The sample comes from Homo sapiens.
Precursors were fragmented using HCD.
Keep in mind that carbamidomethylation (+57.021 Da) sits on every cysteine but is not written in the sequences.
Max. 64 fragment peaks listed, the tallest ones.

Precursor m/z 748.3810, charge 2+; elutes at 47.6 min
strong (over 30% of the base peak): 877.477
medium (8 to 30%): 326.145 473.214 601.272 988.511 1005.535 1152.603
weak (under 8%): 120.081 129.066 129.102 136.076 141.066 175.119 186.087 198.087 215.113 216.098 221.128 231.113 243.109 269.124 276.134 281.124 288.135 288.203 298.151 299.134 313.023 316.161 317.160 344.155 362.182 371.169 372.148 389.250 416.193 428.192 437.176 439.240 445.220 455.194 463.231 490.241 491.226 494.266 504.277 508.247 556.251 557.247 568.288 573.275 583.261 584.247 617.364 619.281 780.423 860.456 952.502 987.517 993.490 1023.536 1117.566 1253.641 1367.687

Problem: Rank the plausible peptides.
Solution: GAGGTFQPYLDTLR - almost certain

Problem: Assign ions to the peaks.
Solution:
175.119	y1+ +R
288.203	y2+ +L
389.250	y3+ +T
504.277	y4+ +D
617.364	y5+ +L
780.423	y6+ +Y
877.477	y7+ +P
439.240	y7++
1005.535	y8+ +Q
1152.603	y9+ +F
1253.641	y10+ +T
1367.687	y12+ +GG
129.066	b2+ +GA
186.087	b3+ +G
243.109	b4+ +G
344.155	b5+ +T
491.226	b6+ +F
619.281	b7+ +Q
860.456	y7-NH3+
987.517	y8-H2O+
988.511	y8-NH3+
494.266	y8-H2O++
568.288	y9-NH3++
326.145	b5-H2O+
473.214	b6-H2O+
601.272	b7-H2O+
215.113	a4+
316.161	a5+
463.231	a6+
198.087	GGT-H2O internal
216.098	GGT internal
276.134	FQ internal
120.081	imm. F
136.076	imm. Y

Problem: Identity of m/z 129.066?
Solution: m/z 129.066 is due to b2+, that is, the first 2 residues (GA), charge 1+.

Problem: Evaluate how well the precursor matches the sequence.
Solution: By calculation the m/z is 748.3806, which means an error of +0.5 ppm.

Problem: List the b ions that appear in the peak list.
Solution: b2, b3, b4, b5, b6 and b7.

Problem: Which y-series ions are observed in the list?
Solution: y1, y2, y3, y4, y5, y6, y7, y8, y9, y10 and y12.